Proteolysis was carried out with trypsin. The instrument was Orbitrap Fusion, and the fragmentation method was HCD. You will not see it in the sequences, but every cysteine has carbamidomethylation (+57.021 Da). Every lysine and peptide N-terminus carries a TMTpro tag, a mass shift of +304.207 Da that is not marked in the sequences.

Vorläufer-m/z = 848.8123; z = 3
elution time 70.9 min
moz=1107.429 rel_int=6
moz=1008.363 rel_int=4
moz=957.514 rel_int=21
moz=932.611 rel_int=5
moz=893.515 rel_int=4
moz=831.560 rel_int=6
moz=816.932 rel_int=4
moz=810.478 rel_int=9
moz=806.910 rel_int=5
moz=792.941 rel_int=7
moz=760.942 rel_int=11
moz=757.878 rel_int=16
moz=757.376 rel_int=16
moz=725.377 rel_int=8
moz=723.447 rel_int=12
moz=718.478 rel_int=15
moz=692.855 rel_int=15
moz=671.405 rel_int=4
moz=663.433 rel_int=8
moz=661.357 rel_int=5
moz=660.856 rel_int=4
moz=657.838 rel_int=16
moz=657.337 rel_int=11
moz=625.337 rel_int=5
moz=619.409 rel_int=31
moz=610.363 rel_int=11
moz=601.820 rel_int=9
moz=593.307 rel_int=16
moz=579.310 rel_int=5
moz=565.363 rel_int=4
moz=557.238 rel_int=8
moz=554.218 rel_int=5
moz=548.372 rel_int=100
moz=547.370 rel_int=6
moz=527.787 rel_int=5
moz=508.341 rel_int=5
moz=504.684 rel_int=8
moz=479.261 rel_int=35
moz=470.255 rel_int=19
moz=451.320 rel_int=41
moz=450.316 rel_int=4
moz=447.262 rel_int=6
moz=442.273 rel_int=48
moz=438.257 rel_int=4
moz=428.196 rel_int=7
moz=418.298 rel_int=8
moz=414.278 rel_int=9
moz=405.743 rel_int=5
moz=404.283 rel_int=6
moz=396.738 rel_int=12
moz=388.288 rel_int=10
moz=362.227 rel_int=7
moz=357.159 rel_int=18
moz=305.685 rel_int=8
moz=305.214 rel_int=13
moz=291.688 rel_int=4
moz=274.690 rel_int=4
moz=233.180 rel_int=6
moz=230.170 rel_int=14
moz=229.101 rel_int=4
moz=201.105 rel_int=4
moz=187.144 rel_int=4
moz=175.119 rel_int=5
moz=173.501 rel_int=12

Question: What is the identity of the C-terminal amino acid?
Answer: K, lysine.

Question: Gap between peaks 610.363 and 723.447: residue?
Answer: Taking the difference yields 113.084, in agreement with leucine or isoleucine (L/I), residue mass 113.084.

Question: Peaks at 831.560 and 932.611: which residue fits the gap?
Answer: Measured gap 101.051 versus residue mass 101.048: a match to threonine (T).

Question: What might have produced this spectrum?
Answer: HPALSM[Oxidation]PMQAEVTLVAPK [99%]

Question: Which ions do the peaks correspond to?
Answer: 451.32 y1, 548.37 y2, 274.69 y2²⁺, 619.41 y3, 718.48 y4, 831.56 y5, 932.61 y6, 442.27 b1, 610.36 b3, 305.69 b3²⁺, 723.45 b4, 362.23 b4²⁺, 810.48 b5, 405.74 b5²⁺, 957.51 b6, 479.26 b6²⁺, 527.79 b7²⁺, 593.31 b8²⁺, 657.34 b9²⁺, 692.86 b10²⁺, 757.38 b11²⁺, 806.91 b12²⁺, 671.41 y10-H2O²⁺, 396.74 b5-H2O²⁺, 893.52 b6-CH4SO, 470.26 b6-H2O²⁺, 414.28 a1, 201.11 int PM-CO, 229.10 int PM, 357.16 int PMQ, 428.20 int PMQA, 557.24 int PMQAE, 305.21 tag ion, 657.84 b9²⁺ iso1, 757.88 b11²⁺ iso1